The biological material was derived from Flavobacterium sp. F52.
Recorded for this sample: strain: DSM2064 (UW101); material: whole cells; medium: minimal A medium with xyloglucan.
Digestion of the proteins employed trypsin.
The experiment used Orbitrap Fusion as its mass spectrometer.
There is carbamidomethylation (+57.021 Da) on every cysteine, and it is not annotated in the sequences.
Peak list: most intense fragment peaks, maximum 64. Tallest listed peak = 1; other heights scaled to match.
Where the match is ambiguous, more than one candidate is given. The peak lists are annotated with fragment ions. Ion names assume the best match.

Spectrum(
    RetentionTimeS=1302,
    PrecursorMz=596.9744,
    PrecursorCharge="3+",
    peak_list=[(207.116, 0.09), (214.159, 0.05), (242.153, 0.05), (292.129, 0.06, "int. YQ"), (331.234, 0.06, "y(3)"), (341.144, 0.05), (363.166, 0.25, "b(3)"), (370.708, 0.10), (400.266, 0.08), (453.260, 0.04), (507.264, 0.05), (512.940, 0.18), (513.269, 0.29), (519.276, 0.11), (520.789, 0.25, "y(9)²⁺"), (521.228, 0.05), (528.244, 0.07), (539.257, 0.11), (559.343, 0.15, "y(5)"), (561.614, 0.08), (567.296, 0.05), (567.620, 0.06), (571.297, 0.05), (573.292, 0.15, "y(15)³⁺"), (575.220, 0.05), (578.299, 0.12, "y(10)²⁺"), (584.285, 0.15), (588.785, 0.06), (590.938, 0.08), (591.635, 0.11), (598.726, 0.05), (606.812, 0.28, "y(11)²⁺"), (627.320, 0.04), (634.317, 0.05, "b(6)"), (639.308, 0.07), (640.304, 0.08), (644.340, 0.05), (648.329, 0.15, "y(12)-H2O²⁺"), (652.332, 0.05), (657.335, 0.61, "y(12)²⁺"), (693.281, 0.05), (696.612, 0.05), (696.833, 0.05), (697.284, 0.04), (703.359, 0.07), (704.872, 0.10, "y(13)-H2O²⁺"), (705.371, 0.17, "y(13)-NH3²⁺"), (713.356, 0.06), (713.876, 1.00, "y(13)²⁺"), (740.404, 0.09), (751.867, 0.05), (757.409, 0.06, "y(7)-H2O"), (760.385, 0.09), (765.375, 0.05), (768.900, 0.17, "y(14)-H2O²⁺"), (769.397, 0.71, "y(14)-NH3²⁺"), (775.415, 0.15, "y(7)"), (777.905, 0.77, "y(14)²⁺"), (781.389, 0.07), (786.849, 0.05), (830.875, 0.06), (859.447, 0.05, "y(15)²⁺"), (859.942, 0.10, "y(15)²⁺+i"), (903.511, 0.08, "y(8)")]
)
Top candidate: AYQLTGDHKTDLDAIK
Estimated confidence: high
PTMs: none; Chemical formula: C78H125N21O27; Backbone bonds with an ion: 11 of 15; Order taken from the database: T10-D11, L12-D13, A14-K16